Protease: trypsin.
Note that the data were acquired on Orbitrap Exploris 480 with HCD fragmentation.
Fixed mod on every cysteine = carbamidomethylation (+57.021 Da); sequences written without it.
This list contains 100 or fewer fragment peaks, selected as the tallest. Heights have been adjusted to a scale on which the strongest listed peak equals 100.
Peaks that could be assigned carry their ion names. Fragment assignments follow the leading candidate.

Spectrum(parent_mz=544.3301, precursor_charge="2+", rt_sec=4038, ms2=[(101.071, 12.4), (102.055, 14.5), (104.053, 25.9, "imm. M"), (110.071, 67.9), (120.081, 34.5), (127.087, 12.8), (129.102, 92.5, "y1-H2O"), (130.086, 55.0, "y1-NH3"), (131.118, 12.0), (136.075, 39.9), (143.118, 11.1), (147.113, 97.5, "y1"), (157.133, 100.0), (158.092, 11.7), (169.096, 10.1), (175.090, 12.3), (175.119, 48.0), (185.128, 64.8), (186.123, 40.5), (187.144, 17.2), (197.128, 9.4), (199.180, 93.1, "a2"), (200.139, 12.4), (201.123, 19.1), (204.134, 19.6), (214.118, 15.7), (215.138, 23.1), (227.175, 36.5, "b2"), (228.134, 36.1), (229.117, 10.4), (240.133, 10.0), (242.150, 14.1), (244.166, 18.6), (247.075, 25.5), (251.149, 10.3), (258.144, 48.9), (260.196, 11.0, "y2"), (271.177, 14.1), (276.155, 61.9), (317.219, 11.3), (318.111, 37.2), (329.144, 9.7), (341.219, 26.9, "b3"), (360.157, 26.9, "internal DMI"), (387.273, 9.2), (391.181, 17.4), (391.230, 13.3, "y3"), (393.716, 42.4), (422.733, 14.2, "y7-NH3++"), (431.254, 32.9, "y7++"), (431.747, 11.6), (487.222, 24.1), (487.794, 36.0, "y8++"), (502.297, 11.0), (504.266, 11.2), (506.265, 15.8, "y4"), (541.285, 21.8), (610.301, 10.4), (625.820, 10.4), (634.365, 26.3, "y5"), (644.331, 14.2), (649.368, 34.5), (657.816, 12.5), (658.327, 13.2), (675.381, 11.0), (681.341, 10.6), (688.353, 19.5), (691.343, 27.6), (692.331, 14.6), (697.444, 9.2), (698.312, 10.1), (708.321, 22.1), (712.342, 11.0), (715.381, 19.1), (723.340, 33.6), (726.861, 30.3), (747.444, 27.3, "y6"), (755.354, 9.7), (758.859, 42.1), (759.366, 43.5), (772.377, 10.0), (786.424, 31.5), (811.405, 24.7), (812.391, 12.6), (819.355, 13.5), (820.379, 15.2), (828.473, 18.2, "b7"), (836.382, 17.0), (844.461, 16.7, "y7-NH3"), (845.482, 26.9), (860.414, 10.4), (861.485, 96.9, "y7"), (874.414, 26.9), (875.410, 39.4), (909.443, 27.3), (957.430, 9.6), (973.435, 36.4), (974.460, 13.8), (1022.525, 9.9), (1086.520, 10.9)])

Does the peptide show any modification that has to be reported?
Modifications to report: none.

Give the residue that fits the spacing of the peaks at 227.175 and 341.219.
Observed 114.044, residue mass 114.043, matched to asparagine (N).

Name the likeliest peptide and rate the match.
LLNLKDMIK (prob. 99%)
Apparently also in the isolation window: IAMDLLHQGM(+15.99)IDEK/3 at m/z 543.94, with b2 185.128; y2 276.155; y3 391.181; y4 504.266; y6 708.321; y7 836.382; y8 973.435; y9 1086.520